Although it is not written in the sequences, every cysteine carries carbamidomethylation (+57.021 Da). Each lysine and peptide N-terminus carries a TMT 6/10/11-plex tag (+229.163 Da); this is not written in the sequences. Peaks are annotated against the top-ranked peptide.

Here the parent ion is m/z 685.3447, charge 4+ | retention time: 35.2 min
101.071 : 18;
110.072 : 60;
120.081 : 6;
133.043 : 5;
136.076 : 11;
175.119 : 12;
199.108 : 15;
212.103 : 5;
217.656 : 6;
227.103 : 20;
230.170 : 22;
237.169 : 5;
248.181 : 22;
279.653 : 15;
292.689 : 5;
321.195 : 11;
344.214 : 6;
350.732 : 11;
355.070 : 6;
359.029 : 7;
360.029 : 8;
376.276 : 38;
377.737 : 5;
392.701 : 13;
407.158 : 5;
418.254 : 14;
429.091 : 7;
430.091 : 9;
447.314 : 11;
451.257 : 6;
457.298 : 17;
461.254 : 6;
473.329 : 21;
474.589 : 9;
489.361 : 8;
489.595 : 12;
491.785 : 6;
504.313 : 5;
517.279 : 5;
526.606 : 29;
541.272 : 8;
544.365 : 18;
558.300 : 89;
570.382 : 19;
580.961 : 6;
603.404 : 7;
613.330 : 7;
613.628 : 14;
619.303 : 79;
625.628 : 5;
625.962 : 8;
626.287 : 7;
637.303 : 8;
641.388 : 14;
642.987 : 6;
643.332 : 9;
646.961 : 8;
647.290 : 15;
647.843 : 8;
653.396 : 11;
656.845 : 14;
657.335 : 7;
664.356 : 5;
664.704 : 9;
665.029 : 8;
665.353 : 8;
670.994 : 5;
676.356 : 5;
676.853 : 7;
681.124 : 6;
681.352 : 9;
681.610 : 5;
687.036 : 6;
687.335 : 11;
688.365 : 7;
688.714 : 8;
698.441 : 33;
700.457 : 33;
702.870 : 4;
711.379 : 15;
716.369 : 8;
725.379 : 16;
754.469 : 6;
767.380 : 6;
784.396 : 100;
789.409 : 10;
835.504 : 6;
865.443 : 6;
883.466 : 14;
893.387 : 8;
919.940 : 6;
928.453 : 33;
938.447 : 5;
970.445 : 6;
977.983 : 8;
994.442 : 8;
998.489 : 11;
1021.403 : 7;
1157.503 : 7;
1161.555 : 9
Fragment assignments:
mz,ion
101.071,Q immonium
110.072,H immonium
120.081,F immonium
136.076,Y immonium
175.119,y1+
199.108,int(PE-CO)
227.103,int(PE)
230.170,cleaved tag
279.653,y5++
344.214,b1+
392.701,y7++
407.158,int(QYD)
418.254,b5++
457.298,b2+
491.785,b6++
526.606,b11+++
541.272,y5-NH3+
558.300,y5+
570.382,b3+
580.961,b12+++
613.330,b8++
619.303,b13+++
647.843,b9-H2O++
656.845,b9++
698.441,b4+
716.369,b10-H2O++
725.379,b10++
784.396,y7+
789.409,b11++
835.504,b5+
883.466,y8+
919.940,b13-NH3++
928.453,b13++
977.983,b14++
998.489,y9+
1161.555,y10+
Putative peptide: NIIQHFENSHQYDVPEPGTQR
Probability correct: 99%
Also possible: none found
Modified residues: only the fixed ones | Calculated mass: 2737.3411 Da | Error: +3.1 ppm | Matched intensity: 57% | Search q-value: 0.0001 | Protein: Rho guanine nucleotide exchange factor 11 (Arhgef11, Q9ES67) | Position in protein: 575-595 | Species: Rattus norvegicus | Neutral mass: 2737.350 Da

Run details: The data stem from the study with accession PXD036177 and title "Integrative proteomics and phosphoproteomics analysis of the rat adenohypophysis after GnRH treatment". The analysed material came from Rattus norvegicus. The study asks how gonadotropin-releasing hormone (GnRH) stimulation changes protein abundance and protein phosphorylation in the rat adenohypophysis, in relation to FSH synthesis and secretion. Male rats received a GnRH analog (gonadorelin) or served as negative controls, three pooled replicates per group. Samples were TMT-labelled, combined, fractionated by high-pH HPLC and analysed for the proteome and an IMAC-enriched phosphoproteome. Sample details: material: adenohypophysis; multiplexed conditions: negative control and GnRH (gonadorelin) treated. Protease: trypsin. Peptides were fragmented with HCD and the spectra were recorded on Q Exactive HF.